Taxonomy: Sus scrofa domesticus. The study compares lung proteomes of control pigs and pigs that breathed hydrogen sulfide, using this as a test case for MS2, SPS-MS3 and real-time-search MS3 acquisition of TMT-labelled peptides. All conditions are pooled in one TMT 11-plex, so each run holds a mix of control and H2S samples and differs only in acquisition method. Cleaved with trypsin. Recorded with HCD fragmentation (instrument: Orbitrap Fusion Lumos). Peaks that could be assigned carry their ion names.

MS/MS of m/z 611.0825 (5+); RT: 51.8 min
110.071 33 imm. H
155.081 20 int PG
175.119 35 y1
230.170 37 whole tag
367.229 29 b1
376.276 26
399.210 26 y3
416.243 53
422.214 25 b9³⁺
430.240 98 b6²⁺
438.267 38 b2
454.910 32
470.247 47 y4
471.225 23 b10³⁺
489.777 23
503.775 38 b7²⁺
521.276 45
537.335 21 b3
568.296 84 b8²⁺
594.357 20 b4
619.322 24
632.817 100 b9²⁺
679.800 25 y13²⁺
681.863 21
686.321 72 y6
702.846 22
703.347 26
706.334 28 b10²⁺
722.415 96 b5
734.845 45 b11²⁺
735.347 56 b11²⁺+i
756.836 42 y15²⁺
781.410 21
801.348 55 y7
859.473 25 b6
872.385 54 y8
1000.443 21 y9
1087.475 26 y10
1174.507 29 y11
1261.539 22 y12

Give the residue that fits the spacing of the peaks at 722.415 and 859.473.
That is a gap of 137.058, so it matches histidine (H) (residue mass 137.059).

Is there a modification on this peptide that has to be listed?
Yes. Reportable: a TMT 6/10/11-plex tag on the N-terminus and oxidation on M10.

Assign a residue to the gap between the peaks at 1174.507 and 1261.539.
The difference is 87.032, which corresponds to serine (S), residue mass 87.032.

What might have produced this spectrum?
- [TMT6plex]-HAVGQHFEEM[Oxidation]GAPGPSSSQADSEASHR (0.99)